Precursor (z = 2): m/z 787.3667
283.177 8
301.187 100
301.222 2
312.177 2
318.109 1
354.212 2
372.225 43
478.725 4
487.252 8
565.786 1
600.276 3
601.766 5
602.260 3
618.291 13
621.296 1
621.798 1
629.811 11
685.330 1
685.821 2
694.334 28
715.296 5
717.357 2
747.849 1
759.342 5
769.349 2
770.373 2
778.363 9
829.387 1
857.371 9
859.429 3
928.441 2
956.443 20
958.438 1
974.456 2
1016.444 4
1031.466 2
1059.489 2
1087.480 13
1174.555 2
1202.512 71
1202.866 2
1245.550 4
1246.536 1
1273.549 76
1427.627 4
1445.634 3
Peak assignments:
- y3, 301.187
- y4, 372.225
- y5, 487.252
- y6, 618.291
- y7, 717.357
- y9, 859.429
- y10, 974.456
- y11²⁺, 565.786
- y12²⁺, 629.811
- y13²⁺, 694.334
- b5, 600.276
- b6, 715.296
- b8, 857.371
- b9, 956.443
- b9²⁺, 478.725
- b10, 1087.480
- b11, 1202.512
- b11²⁺, 601.766
- b12, 1273.549
- b14, 1427.627
- y3-H2O, 283.177
- y4-H2O, 354.212
- y8-H2O, 770.373
- y12-NH3²⁺, 621.296
- y13-H2O²⁺, 685.330
- y13-NH3²⁺, 685.821
- a10, 1059.489
- a12, 1245.550
- p-H2O²⁺, 778.363
- internal-MDA, 318.109
- y12-NH3²⁺ isotope, 621.798
Likeliest peptide: ADEQRDAAVMDAPGK
Estimated probability: 0.99
Molecular formula: C63H104N20O25S
Theoretical neutral mass: 1572.7202 Da
Matched intensity: 93%
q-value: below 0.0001
Organism: Myxococcus xanthus
Neutral mass: 1572.719 Da
Residues whose order the peaks leave open: A1-D2, P13-G14

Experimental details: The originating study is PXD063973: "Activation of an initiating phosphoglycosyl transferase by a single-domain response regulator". The specimen is from Myxococcus xanthus DK 1622. The study asks how the phosphorylated single-domain response regulator EpsW activates exopolysaccharide biosynthesis in Myxococcus xanthus. It compares whole-cell proteomes of an epsW deletion mutant and wild type, and uses MiniTurbo proximity labelling (mTurbo-EpsW versus an sfGFP-mTurbo control) in wild type, difE and difD difG mutant backgrounds to find EpsW interaction partners. Sample details: strain: DK1622 background; material: cells. Digest: trypsin. The measurements used Orbitrap Exploris 480 as the mass spectrometer and HCD for fragmentation.